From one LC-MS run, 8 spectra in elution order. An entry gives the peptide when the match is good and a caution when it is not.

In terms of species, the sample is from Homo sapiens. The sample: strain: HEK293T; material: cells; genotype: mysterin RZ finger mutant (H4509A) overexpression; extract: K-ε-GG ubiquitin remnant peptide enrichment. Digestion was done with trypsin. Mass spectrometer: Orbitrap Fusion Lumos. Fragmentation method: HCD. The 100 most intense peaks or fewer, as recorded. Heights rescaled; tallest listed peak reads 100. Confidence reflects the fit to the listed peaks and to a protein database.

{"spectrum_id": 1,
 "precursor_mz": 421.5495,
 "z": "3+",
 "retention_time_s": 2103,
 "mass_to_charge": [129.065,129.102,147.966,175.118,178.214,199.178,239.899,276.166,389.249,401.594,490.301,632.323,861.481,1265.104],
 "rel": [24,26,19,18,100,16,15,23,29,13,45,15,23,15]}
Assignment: GAGTDEK(+114.04)TLTR
ID confidence: confident, 99%
Organism: Homo sapiens
Neutral mass: 1261.627 Da
Stretches of unproven order: G1-A2, G3-D5, E6-K7
Peak assignments:
m/z 490.301: y4
m/z 389.249: y3
m/z 129.065: b2
m/z 861.481: y6
m/z 276.166: y2
m/z 175.118: y1

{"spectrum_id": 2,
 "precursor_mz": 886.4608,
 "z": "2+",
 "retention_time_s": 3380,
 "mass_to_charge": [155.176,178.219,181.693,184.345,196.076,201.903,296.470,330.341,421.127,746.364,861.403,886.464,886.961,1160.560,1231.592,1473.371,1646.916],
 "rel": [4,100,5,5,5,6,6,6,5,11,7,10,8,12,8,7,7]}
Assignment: VTVAGLAGK(+114.04)DPVQC(+57.02)SR
ID confidence: probable, 90%
Organism: Homo sapiens
Neutral mass: 1770.907 Da
Stretches of unproven order: V1-L6, G8-K9, P11-R16
Peak assignments:
m/z 1160.560: y9
m/z 746.364: y6
m/z 886.464: p^2
m/z 886.961: p^2 isotope
m/z 1231.592: y10
m/z 861.403: y7

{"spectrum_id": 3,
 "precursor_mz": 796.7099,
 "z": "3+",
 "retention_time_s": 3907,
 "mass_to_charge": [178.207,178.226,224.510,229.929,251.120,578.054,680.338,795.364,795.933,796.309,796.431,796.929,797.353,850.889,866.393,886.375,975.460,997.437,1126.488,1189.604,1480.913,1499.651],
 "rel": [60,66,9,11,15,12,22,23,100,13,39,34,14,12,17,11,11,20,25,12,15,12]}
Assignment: FMK(+114.04)SKPGAAMVEMADGYAVDR
ID confidence: unlikely, 30%
Next best: FMKSK(+114.04)PGAAMVEMADGYAVDR [unlikely, 30%]; none of these [possible, 40%]
Neutral mass: 2387.108 Da
Peak assignments, taking the likeliest candidate:
m/z 1126.488: y10
m/z 680.338: y6
m/z 997.437: y9
m/z 866.393: y8
m/z 251.120: a2

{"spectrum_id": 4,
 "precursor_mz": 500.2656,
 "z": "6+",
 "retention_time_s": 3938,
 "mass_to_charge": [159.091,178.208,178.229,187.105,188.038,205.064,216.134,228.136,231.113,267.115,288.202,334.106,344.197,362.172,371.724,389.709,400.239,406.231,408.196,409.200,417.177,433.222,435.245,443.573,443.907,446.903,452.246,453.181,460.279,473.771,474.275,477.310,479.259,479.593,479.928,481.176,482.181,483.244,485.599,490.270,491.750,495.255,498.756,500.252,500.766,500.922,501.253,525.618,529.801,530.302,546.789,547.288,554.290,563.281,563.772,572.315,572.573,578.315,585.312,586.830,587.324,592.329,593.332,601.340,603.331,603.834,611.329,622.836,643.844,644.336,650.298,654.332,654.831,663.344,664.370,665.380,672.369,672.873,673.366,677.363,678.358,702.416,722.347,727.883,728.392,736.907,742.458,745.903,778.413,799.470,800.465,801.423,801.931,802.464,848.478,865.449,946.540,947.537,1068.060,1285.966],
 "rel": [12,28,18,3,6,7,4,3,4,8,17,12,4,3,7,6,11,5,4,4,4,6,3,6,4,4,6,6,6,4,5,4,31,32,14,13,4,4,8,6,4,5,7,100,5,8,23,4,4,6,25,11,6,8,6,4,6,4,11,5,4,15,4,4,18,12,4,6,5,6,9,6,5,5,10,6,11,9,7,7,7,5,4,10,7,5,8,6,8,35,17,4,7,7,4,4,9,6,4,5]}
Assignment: GM(+15.99)EFVQGLSKPGRPHQWVFPK(+114.04)DVVK
ID confidence: probable, 85%
Next best: none of these [unlikely, 15%]
Organism: Homo sapiens
Neutral mass: 2995.550 Da
Stretches of unproven order: G1-M2, V5-V18, D22-K25
Peak assignments:
m/z 799.470: y6
m/z 481.176: b4
m/z 334.106: b3
m/z 159.091: W immonium
m/z 400.239: y6^2
m/z 946.540: y7
m/z 205.064: b2
m/z 453.181: a4
m/z 460.279: y4
m/z 947.537: y7 isotope
m/z 702.416: y5
m/z 482.181: b4 isotope
m/z 417.177: b4-CH4SO
m/z 473.771: y7^2

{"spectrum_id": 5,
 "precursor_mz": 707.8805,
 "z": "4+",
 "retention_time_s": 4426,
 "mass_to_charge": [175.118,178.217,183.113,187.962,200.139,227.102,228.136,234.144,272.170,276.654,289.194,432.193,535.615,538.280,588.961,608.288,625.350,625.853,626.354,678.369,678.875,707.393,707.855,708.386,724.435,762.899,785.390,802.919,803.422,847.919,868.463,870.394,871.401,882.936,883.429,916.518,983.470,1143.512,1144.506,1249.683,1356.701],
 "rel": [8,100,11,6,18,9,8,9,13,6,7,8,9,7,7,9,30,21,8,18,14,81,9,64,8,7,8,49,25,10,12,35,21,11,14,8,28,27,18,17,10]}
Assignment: QVPK(+114.04)LLSALC(+57.02)PEEPPVHSSAQIVSK
ID confidence: possible, 60%
Next best: none of these [possible, 40%]
Neutral mass: 2827.493 Da
Peak assignments:
m/z 802.919: y15^2
m/z 625.350: y12^2
m/z 803.422: y15^2 isotope
m/z 625.853: y12^2 isotope
m/z 200.139: a2
m/z 1249.683: y12
m/z 882.936: y16^2
m/z 535.615: y15^3
m/z 234.144: y2
m/z 228.136: b2
m/z 724.435: internal PK(+114.04)LLSA
m/z 626.354: y12^2 2nd isotope
m/z 432.193: internal SALC(+57.02)
m/z 588.961: y16^3

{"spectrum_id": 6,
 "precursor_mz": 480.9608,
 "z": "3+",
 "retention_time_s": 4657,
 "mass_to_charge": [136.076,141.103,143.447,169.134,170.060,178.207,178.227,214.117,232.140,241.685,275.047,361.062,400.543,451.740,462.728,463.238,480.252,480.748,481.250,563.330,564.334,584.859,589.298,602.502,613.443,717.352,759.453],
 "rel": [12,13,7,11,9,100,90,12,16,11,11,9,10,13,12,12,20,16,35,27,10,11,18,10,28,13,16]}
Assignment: GGK(+114.04)VLIPVFALGR
ID confidence: probable, 90%
Organism: Homo sapiens
Neutral mass: 1439.861 Da
Stretches of unproven order: G1-I6, P7-V8, F9-L11, G12-R13
Peak assignments:
m/z 563.330: y5
m/z 232.140: y2
m/z 759.453: y7
m/z 564.334: y5 isotope

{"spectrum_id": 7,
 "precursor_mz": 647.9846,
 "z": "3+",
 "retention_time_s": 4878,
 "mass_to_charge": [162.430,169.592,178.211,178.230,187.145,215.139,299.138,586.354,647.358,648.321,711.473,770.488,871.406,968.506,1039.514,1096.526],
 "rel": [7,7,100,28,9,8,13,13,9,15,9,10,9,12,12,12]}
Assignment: TIVADAM(+15.99)QGPAAYSDLFR
ID confidence: possible, 60%
Next best: none of these [possible, 40%]
Neutral mass: 1940.932 Da
Peak assignments:
m/z 1096.526: y10
m/z 1039.514: y9
m/z 187.145: a2
m/z 215.139: b2

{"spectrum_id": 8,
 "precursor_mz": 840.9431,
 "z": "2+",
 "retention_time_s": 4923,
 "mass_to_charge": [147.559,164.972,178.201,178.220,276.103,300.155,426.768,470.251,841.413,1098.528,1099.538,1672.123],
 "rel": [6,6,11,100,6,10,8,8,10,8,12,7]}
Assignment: IADLGLASFK(+114.04)MWSK
ID confidence: possible, 55%
Next best: none of these [possible, 45%]
Neutral mass: 1679.872 Da
Peak assignments:
m/z 300.155: b3
m/z 1098.528: y8